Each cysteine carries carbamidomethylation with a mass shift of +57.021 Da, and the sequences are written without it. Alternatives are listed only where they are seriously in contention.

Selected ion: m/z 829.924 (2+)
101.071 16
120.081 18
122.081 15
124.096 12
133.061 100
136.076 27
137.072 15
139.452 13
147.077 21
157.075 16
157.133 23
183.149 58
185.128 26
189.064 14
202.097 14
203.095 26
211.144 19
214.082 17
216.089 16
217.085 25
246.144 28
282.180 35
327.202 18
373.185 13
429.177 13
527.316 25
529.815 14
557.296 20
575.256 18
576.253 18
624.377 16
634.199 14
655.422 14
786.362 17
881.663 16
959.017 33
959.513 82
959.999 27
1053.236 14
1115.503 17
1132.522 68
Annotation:
ion	m/z
y1	133.061
y2	246.144
y5	527.316
b2	185.128
b6	557.296
b11	1132.522
b11-NH3	1115.503
a2	157.133
int PIA	282.180
immonium Q	101.071
immonium F	120.081
Best match: LASGEVFGQDQPIALN (moderate, 80%)
Precursor neutral mass: 1657.833 Da

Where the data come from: Derived from Physcomitrium patens. Sample details: material: protonema; treatment: high light; time: 1 h; mixed genotypes: wild type background (plastid roGFP2 sensor line) and gr1 knockout. Digestion enzyme: trypsin. The spectra come from Q Exactive, and fragmentation was by HCD.